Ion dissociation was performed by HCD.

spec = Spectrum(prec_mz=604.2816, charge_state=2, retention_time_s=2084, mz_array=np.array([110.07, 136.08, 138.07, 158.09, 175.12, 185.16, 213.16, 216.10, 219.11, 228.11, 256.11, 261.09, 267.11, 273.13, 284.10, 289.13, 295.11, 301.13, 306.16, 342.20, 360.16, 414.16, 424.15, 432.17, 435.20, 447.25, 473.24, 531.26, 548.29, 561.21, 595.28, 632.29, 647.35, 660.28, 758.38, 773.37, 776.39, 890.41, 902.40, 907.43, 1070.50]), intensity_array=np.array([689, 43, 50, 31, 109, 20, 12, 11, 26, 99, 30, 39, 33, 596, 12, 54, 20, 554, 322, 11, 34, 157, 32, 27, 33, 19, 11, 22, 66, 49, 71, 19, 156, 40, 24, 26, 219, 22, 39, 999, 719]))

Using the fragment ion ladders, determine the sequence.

The precursor has m/z 604.2816 and charge 2+, which gives a neutral mass of 1206.549 Da.

y ladder, read from the C-terminal end, beginning with water plus a proton (19.018):
y1 175.12: +156.10 = R
y2 306.16: +131.04 = M
y3 435.20: +129.04 = E
y4 548.29: +113.09 = L/I
y5 647.35: +99.06 = V
y6 776.39: +129.04 = E
y7 907.43: +131.04 = M
y8 1070.50: +163.07 = Y
Last y ion to MH+: 137.06 = H

Reading from the N-terminal end, the b series starts at a proton (1.007):
b2 301.13: +300.12 = a mass that would fit H + Y, or N + W
b3 432.17: +131.04 = M
b4 561.21: +129.04 = E
b5 660.28: +99.07 = V
b6 773.37: +113.09 = L/I
b7 902.40: +129.03 = E
The gap from the last b ion to the whole peptide (MH+, less water) is 287.15, which corresponds to a mass that would fit M + R, or T + W

The peptide assignment is HYMEVLEMR, for which the calculated mass is 1206.553 Da. Note that the steps do not separate L from I.

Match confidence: very high, 99%
Annotation:
175.12,y1 +R
306.16,y2 +M
435.20,y3 +E
548.29,y4 +L
647.35,y5 +V
776.39,y6 +E
907.43,y7 +M
1070.50,y8 +Y
301.13,b2 +HY
432.17,b3 +M
561.21,b4 +E
660.28,b5 +V
773.37,b6 +L
902.40,b7 +E
158.09,y1-NH3
289.13,y2-NH3
531.26,y4-NH3
758.38,y6-H2O
890.41,y7-NH3
414.16,b3-H2O
273.13,a2
632.29,a5
595.28,parent-H2O^2
185.16,internal VL-CO
213.16,internal VL
261.09,internal ME
267.11,internal YM-CO
295.11,internal YM
342.20,internal EVL
360.16,internal MEV
424.15,internal YME
473.24,internal MEVL
110.07,immonium H
136.08,immonium Y